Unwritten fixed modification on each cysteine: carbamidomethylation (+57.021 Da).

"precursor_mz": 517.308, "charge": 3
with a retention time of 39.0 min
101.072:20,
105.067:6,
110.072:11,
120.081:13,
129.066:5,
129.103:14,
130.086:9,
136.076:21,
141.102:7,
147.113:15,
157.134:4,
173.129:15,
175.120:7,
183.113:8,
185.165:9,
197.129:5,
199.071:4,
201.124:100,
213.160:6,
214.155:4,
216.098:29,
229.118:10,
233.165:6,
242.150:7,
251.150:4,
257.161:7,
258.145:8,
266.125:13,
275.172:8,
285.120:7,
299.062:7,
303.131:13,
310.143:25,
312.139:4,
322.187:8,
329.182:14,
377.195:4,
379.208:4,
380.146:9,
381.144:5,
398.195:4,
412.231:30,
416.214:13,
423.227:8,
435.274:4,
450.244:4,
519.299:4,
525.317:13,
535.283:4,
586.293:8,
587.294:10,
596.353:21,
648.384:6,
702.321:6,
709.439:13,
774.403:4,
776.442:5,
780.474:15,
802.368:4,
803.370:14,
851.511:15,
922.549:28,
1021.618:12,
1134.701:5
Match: ISSQLVAAALALHQK
Match probability: 99%
Modified residues: none | Calculated mass: 1548.8988 Da | Share of listed intensity explained: 70% | Bonds covered: 12 of 14 | Measured neutral mass: 1548.902 Da | Residues the ladder does not order: I1-S2, S3-Q4
Assigned peaks:
101.072:20 Q immonium,
105.067:6 ?,
110.072:11 H immonium,
120.081:13 ?,
129.066:5 ?,
129.103:14 y1-18,
130.086:9 y1-17,
136.076:21 ?,
141.102:7 ?,
147.113:15 y1,
157.134:4 ?,
173.129:15 a2,
175.120:7 ?,
183.113:8 b2-18,
185.165:9 int. LV-28,
197.129:5 ?,
199.071:4 ?,
201.124:100 b2,
213.160:6 int. LV,
214.155:4 int. QL-28,
216.098:29 int. SQ,
229.118:10 ?,
233.165:6 ?,
242.150:7 int. QL,
251.150:4 int. LH,
257.161:7 y2-18,
258.145:8 y2-17,
266.125:13 int. HQ,
275.172:8 y2,
285.120:7 int. SSQ-18,
299.062:7 ?,
303.131:13 int. SSQ,
310.143:25 ?,
312.139:4 ?,
322.187:8 int. ALH,
329.182:14 int. SQL,
377.195:4 ?,
379.208:4 int. LHQ,
380.146:9 ?,
381.144:5 ?,
398.195:4 ?,
412.231:30 y3,
416.214:13 b4,
423.227:8 ?,
435.274:4 int. LALH,
450.244:4 int. ALHQ,
519.299:4 ?,
525.317:13 y4,
535.283:4 ?,
586.293:8 ?,
587.294:10 ?,
596.353:21 y5,
648.384:6 ?,
702.321:6 ?,
709.439:13 y6,
774.403:4 ?,
776.442:5 ?,
780.474:15 y7,
802.368:4 ?,
803.370:14 ?,
851.511:15 y8,
922.549:28 y9,
1021.618:12 y10,
1134.701:5 y11

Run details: The material is from Homo sapiens. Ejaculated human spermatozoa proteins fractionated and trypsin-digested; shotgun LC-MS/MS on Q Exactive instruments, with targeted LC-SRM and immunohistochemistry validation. Recorded for this sample: material: ejaculated spermatozoa. Cleaved with trypsin. Fragmentation by HCD.